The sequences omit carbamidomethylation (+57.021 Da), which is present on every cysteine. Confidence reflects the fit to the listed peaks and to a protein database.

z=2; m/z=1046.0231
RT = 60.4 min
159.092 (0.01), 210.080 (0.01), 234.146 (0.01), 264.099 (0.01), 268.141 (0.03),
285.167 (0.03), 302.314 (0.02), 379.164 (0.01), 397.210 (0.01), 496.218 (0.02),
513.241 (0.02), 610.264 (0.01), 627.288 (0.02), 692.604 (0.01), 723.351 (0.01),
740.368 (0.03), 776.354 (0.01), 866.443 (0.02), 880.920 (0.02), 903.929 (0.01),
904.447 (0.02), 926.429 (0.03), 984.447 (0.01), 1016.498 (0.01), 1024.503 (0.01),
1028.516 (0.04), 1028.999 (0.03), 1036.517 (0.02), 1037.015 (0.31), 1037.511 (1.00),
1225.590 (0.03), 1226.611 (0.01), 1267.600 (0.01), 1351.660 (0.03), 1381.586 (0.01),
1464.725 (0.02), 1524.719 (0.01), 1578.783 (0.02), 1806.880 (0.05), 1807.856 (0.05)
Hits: {"QRPGQGLEWIGEINPSN[Ammonia-loss]GR": "less likely"}
Assignments: 159.092 W immonium | 268.141 b2-NH3 | 285.167 b2 | 496.218 y5-NH3 | 513.241 y5 | 610.264 y6-NH3 | 627.288 y6 | 723.351 y7-NH3 | 740.368 y7 | 866.443 b8 | 903.929 y17²⁺ | 926.429 y9 | 1037.015 p-H2O²⁺ | 1037.511 p-NH3²⁺ | 1225.590 y11 | 1351.660 b12 | 1524.719 y14 | 1578.783 b14 | 1806.880 y17

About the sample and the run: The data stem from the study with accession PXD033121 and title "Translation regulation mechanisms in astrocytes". Origin (species): Mus musculus. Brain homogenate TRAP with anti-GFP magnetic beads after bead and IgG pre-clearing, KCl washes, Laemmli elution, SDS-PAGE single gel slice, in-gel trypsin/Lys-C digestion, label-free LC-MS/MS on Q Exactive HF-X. The peptides come from proteins digested with trypsin. The technique used to fragment the peptides was HCD.